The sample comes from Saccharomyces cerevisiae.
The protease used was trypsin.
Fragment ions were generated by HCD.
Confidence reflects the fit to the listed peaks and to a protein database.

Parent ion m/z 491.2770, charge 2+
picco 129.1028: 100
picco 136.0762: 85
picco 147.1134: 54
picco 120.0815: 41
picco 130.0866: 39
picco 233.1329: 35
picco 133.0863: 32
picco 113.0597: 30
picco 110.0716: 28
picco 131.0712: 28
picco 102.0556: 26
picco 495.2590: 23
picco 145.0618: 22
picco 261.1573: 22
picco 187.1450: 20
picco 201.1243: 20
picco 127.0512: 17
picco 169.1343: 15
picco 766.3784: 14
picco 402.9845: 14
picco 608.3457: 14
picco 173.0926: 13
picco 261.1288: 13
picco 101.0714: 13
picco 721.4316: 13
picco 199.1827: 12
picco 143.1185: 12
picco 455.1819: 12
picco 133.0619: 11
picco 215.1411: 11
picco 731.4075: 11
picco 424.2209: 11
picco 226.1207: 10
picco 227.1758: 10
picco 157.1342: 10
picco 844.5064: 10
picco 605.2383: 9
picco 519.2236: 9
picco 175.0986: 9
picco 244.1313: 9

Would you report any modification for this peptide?
Modified: yes (oxidation on M1).

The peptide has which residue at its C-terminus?
K, that is, lysine.

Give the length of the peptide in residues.
A total of 8 residues.

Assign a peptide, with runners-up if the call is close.
1) M[+15.9949]LLIAYNK (0.99)

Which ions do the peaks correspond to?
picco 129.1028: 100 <y1-H2O>
picco 136.0762: 85 <immonium Y>
picco 147.1134: 54 <y1>
picco 120.0815: 41 <?>
picco 130.0866: 39 <y1-NH3>
picco 233.1329: 35 <a2>
picco 133.0863: 32 <?>
picco 113.0597: 30 <?>
picco 110.0716: 28 <?>
picco 131.0712: 28 <?>
picco 102.0556: 26 <?>
picco 495.2590: 23 <y4>
picco 145.0618: 22 <?>
picco 261.1573: 22 <y2>
picco 187.1450: 20 <?>
picco 201.1243: 20 <?>
picco 127.0512: 17 <?>
picco 169.1343: 15 <?>
picco 766.3784: 14 <?>
picco 402.9845: 14 <?>
picco 608.3457: 14 <y5>
picco 173.0926: 13 <?>
picco 261.1288: 13 <b2>
picco 101.0714: 13 <?>
picco 721.4316: 13 <y6>
picco 199.1827: 12 <?>
picco 143.1185: 12 <?>
picco 455.1819: 12 <?>
picco 133.0619: 11 <?>
picco 215.1411: 11 <?>
picco 731.4075: 11 <?>
picco 424.2209: 11 <y3>
picco 226.1207: 10 <?>
picco 227.1758: 10 <?>
picco 157.1342: 10 <?>
picco 844.5064: 10 <?>
picco 605.2383: 9 <?>
picco 519.2236: 9 <?>
picco 175.0986: 9 <?>
picco 244.1313: 9 <y2-NH3>

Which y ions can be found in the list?
y1, y2, y3, y4, y5 and y6.

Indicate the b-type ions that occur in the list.
b2.

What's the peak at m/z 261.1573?
m/z 261.1573: y2, the last 2 residues (NK), charge 1+.

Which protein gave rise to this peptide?
Putative COX1/OXI3 intron 2 protein (AI2, P03876), residues 294 to 301.